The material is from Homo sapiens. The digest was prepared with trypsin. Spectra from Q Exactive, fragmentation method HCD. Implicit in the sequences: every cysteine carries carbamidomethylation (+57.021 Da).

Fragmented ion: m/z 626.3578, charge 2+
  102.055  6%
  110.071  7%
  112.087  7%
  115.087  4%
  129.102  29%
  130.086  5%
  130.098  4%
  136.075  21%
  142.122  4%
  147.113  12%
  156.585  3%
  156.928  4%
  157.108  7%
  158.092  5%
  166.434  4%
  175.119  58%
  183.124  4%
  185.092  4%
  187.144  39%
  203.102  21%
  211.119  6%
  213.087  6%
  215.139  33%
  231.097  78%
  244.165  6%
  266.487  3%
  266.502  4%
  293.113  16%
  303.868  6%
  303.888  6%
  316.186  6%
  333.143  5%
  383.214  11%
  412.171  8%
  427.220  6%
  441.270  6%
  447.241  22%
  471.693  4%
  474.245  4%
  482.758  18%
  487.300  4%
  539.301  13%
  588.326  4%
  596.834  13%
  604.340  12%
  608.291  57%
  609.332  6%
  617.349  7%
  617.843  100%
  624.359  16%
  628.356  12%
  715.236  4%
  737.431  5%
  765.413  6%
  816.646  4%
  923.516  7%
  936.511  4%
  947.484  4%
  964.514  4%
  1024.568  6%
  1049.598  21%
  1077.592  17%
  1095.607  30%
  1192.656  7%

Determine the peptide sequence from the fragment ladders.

The neutral mass is 1250.701 Da for the 2+ precursor at m/z 626.3578.

Start at 19.018 (water plus a proton) and follow the y series from the C-terminus:
y1 175.119: +156.101 = R
y? 487.300: +312.181 = an open gap
y? 624.359: +137.059 = H
y? 737.431: +113.072 = L/I
y? 923.516: +186.085 = W
y? 1024.568: +101.052 = T
y? 1095.607: +71.039 = A
Intact peptide (MH+) less the final y ion: 156.10 = R

b ions in order from the N-terminus, measured from a proton (1.007):
b? 628.356: +627.349 = an open gap
b? 765.413: +137.057 = H
b? 964.514: +199.101 = a gap that could be A + Q
b? 1077.592: +113.078 = L/I
From the last b ion to the whole peptide (MH+ - H2O): 156.11 = R

These singly charged ions give only part of the sequence: RATWLH<gap 199.101>LR. Read L as L or I.

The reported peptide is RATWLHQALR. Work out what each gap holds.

- QA: calculated 199.096, observed 199.101
Total: 1250.700 Da calculated, 1250.701 Da from the precursor.

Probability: 0.99
Matched peaks: immonium H 110.071, immonium R-NH3 112.087, y1-H2O 157.108, y1-NH3 158.092, y1 175.119, b2-NH3 211.119, b6++ 383.214, b7++ 447.241, b8-NH3++ 474.245, b8++ 482.758, y4 487.300, b9++ 539.301, precursor-H2O++ 617.349, precursor-NH3++ 617.843, y5 624.359, b5 628.356, y6 737.431, b6 765.413, y7 923.516, a8 936.511, b8-NH3 947.484, b8 964.514, y8 1024.568, a9 1049.598, b9 1077.592, y9 1095.607